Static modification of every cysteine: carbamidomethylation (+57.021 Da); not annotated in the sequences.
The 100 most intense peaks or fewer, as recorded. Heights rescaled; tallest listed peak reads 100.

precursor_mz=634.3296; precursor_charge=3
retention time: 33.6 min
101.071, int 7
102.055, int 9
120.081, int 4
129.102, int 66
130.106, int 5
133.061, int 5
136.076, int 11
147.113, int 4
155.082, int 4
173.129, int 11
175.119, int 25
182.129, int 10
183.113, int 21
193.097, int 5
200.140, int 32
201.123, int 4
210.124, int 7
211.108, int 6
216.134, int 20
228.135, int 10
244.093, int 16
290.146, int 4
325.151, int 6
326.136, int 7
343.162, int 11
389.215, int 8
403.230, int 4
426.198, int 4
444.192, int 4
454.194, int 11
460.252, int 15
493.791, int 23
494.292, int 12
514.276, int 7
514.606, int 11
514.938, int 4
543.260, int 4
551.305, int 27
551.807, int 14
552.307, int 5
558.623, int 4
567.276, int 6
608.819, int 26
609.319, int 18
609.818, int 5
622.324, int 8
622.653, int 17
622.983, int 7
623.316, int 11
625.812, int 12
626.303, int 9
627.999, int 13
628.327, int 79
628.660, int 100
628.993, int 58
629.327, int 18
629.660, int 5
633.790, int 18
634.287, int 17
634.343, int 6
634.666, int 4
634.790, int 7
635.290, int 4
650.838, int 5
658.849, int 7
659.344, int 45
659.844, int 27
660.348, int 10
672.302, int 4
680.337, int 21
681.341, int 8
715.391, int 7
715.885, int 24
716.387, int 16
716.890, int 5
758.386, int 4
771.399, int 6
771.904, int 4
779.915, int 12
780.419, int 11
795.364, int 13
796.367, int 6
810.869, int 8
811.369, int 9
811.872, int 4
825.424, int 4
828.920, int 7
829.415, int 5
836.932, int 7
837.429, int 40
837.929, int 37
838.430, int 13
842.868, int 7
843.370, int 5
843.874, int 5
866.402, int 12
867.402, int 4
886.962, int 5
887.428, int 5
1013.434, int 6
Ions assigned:
175.119 y(1) +R
403.230 y(3) +VE
493.791 y(8)++
551.305 y(9)++ +D
608.819 y(10)++ +N[Deamidated]
659.344 y(11)++ +T
715.885 y(12)++ +L
779.915 y(13)++ +Q
837.429 y(14)++ +D
558.623 y(14)+++
886.962 y(15)++ +V
228.135 b(2) +QV
343.162 b(3) +D
771.399 y(13)-NH3++
828.920 y(14)-NH3++
210.124 b(2)-H2O
211.108 b(2)-NH3
325.151 b(3)-H2O
326.136 b(3)-NH3
454.194 b(4)-NH3
567.276 b(5)-NH3
101.071 a(1)
200.140 a(2)
628.327 precursor-H2O+++
628.660 precursor-NH3+++
244.093 internal DQ
102.055 immonium E
494.292 y(8)++ 13C
551.807 y(9)++ 13C
552.307 y(9)++ 13C2
609.319 y(10)++ 13C
609.818 y(10)++ 13C2
628.993 precursor-NH3+++ 13C
629.327 precursor-NH3+++ 13C2
629.660 precursor-NH3+++ 13C3
659.844 y(11)++ 13C
660.348 y(11)++ 13C2
716.387 y(12)++ 13C
716.890 y(12)++ 13C2
771.904 y(13)-NH3++ 13C
780.419 y(13)++ 13C
829.415 y(14)-NH3++ 13C
837.929 y(14)++ 13C
838.430 y(14)++ 13C2
Possible peptides:
1. QVDQLTN[Deamidated]DKARVEVER (confident, 99%)
Modifications: deamidation on N7; Molecular formula: C78H133N25O30; Error: +1.0 ppm; Explained intensity: 62%; Cleavages seen: 10 of 15; Species: Homo sapiens; Order taken from the database: K9-E13, V14-E15

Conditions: This sample is of Homo sapiens origin. Digestion protease: trypsin. MS2 fragmentation method: HCD.